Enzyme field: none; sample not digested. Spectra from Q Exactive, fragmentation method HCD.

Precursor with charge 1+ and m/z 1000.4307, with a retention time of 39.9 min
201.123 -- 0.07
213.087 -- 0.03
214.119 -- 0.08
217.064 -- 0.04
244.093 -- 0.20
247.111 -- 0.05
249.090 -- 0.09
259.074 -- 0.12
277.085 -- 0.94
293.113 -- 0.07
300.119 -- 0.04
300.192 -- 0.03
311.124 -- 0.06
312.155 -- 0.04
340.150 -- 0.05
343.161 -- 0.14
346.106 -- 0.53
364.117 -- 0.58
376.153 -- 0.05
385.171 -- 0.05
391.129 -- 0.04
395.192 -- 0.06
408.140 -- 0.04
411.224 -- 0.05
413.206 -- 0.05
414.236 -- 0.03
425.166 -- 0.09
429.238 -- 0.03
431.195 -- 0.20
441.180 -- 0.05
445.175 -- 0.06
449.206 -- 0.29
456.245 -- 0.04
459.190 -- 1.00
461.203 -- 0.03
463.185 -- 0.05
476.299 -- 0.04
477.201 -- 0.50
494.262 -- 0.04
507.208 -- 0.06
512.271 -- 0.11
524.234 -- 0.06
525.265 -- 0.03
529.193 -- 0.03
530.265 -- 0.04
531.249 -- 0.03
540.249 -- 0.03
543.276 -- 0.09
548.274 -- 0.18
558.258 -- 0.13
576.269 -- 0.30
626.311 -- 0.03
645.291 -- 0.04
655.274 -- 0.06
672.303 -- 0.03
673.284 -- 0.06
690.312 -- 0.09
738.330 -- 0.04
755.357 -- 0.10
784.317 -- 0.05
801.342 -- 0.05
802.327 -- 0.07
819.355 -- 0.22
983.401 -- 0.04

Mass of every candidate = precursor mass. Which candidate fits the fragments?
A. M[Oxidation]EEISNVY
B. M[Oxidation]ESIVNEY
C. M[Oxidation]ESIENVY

The peptide is M[Oxidation]ESIVNEY (B). Matched b and y ions per candidate: 3 for A, 9 for B and 6 for C.

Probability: 99%
Interpreted peaks: SI internal 201.123; b2-CH4SO 213.087; VN internal 214.119; NE internal 244.093; a2 249.090; b2 277.085; y2-H2O 293.113; b3-CH4SO 300.119; SIV internal 300.192; y2 311.124; VNE internal 343.161; b3 364.117; b4-CH4SO 413.206; SIVN internal 414.236; y3 425.166; a4 449.206; IVNE internal 456.245; b4-H2O 459.190; b4 477.201; y4-NH3 507.208; b5-CH4SO 512.271; y4 524.234; a5 548.274; b5-H2O 558.258; b5 576.269; b6-CH4SO 626.311; b6-H2O 672.303; b6-NH3 673.284; b6 690.312; b7-CH4SO 755.357; b7-H2O 801.342; b7-NH3 802.327; b7 819.355; precursor-NH3 983.401